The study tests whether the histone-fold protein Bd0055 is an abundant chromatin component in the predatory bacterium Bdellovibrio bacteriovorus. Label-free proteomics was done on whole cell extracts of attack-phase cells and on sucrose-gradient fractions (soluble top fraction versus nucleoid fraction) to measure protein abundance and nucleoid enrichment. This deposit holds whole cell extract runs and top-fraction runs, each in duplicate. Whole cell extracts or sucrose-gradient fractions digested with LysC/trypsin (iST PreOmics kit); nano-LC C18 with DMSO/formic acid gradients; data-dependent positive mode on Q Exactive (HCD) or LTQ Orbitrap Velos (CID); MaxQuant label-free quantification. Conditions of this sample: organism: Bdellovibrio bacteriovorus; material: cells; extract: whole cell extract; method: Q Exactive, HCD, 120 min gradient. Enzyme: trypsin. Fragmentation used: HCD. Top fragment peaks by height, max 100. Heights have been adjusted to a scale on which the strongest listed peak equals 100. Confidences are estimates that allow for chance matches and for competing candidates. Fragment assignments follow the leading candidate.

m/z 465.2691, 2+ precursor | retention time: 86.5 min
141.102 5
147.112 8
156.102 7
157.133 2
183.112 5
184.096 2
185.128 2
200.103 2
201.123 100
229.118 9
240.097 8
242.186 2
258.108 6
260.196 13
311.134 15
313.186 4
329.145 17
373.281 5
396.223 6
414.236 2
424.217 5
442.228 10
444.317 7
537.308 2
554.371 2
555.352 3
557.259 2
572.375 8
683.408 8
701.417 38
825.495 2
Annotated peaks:
- y1, 147.112
- y2, 260.196
- y3, 373.281
- y4, 444.317
- y5, 572.375
- y6, 701.417
- b2, 229.118
- b5, 557.259
- y2-H2O, 242.186
- y5-NH3, 555.352
- y6-H2O, 683.408
- a2, 201.123
- internal AI-CO, 157.133
- internal AI, 185.128
- internal QA, 200.103
- internal EQ-H2O, 240.097
- internal EQ, 258.108
- internal EQA-H2O, 311.134
- internal QAI, 313.186
- internal EQA, 329.145
- internal IEQA, 442.228
Candidates:
- DIEQAIIK | near certain
Mods: none; Elemental formula: C41H72N10O14; Bond coverage: 6 of 7; Protein's organism: Bdellovibrio bacteriovorus; Precursor neutral mass: 928.524 Da; Residues the ladder does not order: D1-I2